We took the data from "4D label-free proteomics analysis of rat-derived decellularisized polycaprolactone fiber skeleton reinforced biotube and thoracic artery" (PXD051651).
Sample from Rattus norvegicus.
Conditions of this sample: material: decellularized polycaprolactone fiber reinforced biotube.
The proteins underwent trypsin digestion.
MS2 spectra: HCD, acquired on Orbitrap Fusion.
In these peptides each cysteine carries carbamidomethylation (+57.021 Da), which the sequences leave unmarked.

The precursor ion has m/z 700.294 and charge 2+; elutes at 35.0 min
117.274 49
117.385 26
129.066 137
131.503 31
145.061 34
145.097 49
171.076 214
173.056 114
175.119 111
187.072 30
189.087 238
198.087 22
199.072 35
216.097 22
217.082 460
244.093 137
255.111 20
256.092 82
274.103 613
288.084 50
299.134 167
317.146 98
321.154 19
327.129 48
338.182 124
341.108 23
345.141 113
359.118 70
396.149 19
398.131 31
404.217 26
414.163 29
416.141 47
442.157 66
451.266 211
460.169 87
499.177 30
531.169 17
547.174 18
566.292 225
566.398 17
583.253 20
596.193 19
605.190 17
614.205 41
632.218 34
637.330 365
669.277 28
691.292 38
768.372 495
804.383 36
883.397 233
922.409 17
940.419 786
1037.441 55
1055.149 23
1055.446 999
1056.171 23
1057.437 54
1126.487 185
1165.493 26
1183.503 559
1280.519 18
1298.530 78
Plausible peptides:
1. TDGADGDMADLYR: confident
Mods: none; Theoretical neutral mass: 1398.5722 Da; Backbone bonds with an ion: 12 of 12; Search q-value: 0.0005; Neutral mass: 1398.573 Da
Assignments: y9 1055.446, y8 940.419, b3 274.103, y11 1183.503, y6 768.372, b2 217.082, y5 637.330, a2 189.087, y7 883.397, y4 566.292, y3 451.266, y10 1126.487, internal GA 129.066, internal DGA 244.093, y2 338.182, internal DG 173.056, b4 345.141, y1 175.119, a4 317.146, b5 460.169, b3-H2O 256.092, y12 1298.530, internal DGAD 359.118, b5-H2O 442.157, y9-H2O 1037.441, internal DGD 288.084, b4-H2O 327.129, b7-H2O 614.205, precursor-H2O^2+ 691.292, b2-H2O 199.072, b7 632.218, internal DG-CO 145.061, internal AD 187.072, b6-H2O 499.177, y11-H2O 1165.493, y11-H2O^2+ 583.253, y2-NH3 321.154, y12-H2O 1280.519, y8-H2O 922.409